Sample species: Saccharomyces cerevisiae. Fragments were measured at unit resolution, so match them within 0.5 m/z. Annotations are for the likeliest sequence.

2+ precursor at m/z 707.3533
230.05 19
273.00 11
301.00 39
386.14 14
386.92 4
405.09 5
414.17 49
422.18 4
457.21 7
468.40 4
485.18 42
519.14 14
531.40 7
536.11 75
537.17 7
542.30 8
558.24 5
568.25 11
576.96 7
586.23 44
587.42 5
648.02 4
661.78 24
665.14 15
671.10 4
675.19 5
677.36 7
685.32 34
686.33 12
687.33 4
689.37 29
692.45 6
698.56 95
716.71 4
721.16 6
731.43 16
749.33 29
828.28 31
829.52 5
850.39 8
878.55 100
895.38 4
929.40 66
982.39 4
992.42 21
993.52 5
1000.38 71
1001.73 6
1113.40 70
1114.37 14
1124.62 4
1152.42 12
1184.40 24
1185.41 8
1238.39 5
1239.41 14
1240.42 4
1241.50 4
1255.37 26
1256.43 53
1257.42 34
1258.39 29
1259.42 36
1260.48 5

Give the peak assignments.
| m/z | ion |
|---|---|
| 422.18 | y3 +C(+57.02)SR |
| 536.11 | y4 +N |
| 665.14 | y5 +E |
| 828.28 | y6 +Y |
| 929.40 | y7 +T |
| 1000.38 | y8 +A |
| 1113.40 | y9 +L |
| 301.00 | b1 +(+229.16)-A |
| 414.17 | b2 +L |
| 485.18 | b3 +A |
| 586.23 | b4 +T |
| 749.33 | b5 +Y |
| 992.42 | b7 +EN |
| 1152.42 | b8 +C(+57.02) |
| 1239.41 | b9 +S |
| 405.09 | y3-NH3 |
| 519.14 | y4-NH3 |
| 982.39 | y8-H2O |
| 568.25 | b4-H2O |
| 731.43 | b5-H2O |
| 273.00 | a1 |
| 386.14 | a2 |
| 457.21 | a3 |
| 558.24 | a4 |
| 850.39 | a6 |
| 698.56 | precursor-H2O++ |
| 537.17 | y4 M+1 |
| 587.42 | b4 M+1 |
| 993.52 | b7 M+1 |
| 1114.37 | y9 M+1 |
| 1240.42 | b9 M+1 |

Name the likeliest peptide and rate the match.
(+229.16)-ALATYENC(+57.02)SR
Assignment confidence: almost certain, 99%

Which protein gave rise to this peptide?
Trafficking protein particle complex III-specific subunit 85 (TRS85, P46944), residues 486 to 495.

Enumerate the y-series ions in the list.
y3, y4, y5, y6, y7, y8 and y9.